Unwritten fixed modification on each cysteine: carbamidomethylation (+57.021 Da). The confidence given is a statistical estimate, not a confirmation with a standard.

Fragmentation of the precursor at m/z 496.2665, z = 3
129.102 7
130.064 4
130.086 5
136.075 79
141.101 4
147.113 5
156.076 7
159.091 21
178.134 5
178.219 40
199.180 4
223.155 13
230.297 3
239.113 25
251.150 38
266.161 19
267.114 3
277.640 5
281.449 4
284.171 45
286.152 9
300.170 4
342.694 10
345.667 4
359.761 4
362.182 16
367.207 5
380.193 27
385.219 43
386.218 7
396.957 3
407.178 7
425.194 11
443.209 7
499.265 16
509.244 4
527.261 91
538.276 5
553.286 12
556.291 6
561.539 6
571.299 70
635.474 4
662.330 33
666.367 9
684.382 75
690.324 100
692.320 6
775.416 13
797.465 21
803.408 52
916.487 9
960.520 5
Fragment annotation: {"147.113": "y1", "284.171": "y2", "385.219": "y3", "571.299": "y4", "286.152": "y4²⁺", "684.382": "y5", "342.694": "y5²⁺", "797.465": "y6", "960.520": "y7", "251.150": "b2", "380.193": "b3", "527.261": "b4", "690.324": "b5", "345.667": "b5²⁺", "803.408": "b6", "916.487": "b7", "129.102": "y1-H2O", "130.086": "y1-NH3", "266.161": "y2-H2O", "367.207": "y3-H2O", "553.286": "y4-H2O", "277.640": "y4-NH3²⁺", "666.367": "y5-H2O", "362.182": "b3-H2O", "223.155": "a2", "499.265": "a4", "662.330": "a5", "775.416": "a6", "239.113": "internal-TH", "300.170": "internal-LW", "425.194": "internal-WTH", "538.276": "internal-LWTH", "136.075": "imm. Y", "159.091": "imm. W"}
Putative peptide: HLEFYLLWTHK 99%
Modified residues: none; Chemical formula: C74H103N17O16; Monoisotopic mass: 1485.7769 Da; Precursor error: +0.5 ppm; Share of listed intensity explained: 88%; Bonds covered: 9 of 10; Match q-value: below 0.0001; Taxon: Homo sapiens

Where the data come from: organism=Homo sapiens. Sample conditions: strain: HEK293T; material: cells; genotype: mysterin RING finger mutant (H4014N) overexpression; extract: K-ε-GG ubiquitin remnant peptide enrichment. Cleaved with trypsin. MS instrument: Orbitrap Fusion Lumos | fragmentation: HCD.